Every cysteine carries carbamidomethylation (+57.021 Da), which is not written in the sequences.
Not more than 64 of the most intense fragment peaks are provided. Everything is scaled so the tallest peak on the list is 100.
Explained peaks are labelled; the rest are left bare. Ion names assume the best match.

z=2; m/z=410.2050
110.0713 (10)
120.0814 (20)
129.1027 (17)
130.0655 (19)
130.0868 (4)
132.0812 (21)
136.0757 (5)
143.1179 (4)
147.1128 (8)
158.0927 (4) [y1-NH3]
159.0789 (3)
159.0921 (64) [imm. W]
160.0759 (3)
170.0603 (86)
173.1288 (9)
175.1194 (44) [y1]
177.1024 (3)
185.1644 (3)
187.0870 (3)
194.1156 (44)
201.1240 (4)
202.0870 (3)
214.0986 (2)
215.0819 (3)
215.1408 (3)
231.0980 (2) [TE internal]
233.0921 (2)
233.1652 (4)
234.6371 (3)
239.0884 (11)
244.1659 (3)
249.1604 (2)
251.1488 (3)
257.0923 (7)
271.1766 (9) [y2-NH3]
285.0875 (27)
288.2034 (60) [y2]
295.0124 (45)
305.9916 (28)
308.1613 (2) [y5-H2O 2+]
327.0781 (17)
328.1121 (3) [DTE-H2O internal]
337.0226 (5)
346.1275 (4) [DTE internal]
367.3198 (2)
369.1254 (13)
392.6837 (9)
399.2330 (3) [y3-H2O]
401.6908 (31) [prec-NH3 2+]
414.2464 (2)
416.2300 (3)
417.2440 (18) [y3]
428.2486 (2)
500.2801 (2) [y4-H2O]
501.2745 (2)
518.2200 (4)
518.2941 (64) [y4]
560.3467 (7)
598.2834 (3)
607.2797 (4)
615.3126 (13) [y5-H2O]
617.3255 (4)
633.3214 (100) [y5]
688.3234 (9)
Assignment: WDTEIR
Confidence in the match: confident
Other candidates: none
Formula: C36H54N10O12
Calculated monoisotopic mass: 818.3923 Da
Source protein: Phosphatidylinositol 4-phosphate 3-kinase C2 domain-containing subunit alpha (PIK3C2A, O00443)
Residues: 499-504

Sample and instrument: Sample origin: Homo sapiens. Digestion protease: trypsin. The technique used to fragment the peptides was HCD.